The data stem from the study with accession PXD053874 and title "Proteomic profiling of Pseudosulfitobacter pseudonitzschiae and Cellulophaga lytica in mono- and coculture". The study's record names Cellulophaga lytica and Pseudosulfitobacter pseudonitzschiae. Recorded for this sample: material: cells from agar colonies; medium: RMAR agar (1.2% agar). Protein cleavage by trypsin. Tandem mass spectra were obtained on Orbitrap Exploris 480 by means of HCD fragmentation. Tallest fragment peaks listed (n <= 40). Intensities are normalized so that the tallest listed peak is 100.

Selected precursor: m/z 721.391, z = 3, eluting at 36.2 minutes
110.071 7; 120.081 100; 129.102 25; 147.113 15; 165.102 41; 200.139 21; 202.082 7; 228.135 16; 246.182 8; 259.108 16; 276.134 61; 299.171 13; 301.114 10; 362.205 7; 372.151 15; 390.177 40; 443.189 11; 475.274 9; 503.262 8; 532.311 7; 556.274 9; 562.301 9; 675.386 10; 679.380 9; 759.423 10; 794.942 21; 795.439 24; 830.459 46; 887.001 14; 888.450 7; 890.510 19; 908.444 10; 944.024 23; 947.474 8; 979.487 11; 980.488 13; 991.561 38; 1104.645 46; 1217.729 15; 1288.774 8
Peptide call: FQNIAANDAIITSKINAMVK
Confidence: 90%
Runners-up: none
Theoretical neutral mass: 2161.1565 Da
Share of listed intensity explained: 80%
Cleavages seen: 14 of 19
Protein match: DUF4177 domain-containing protein (Celly_1987, F0RDP8)
Identified fragments: 120.081 F immonium, 129.102 y1-H2O, 147.113 y1, 200.139 NI-CO internal, 228.135 NI internal, 246.182 y2, 259.108 b2-NH3, 276.134 b2, 299.171 NIA internal, 301.114 AND internal, 372.151 AAND internal, 390.177 b3, 503.262 b4, 562.301 y5, 675.386 y6, 759.423 y14++, 794.942 y15++, 795.439 y15++ 13C, 830.459 y16++, 887.001 y17++, 890.510 y8, 944.024 y18++, 991.561 y9, 1104.645 y10, 1217.729 y11, 1288.774 y12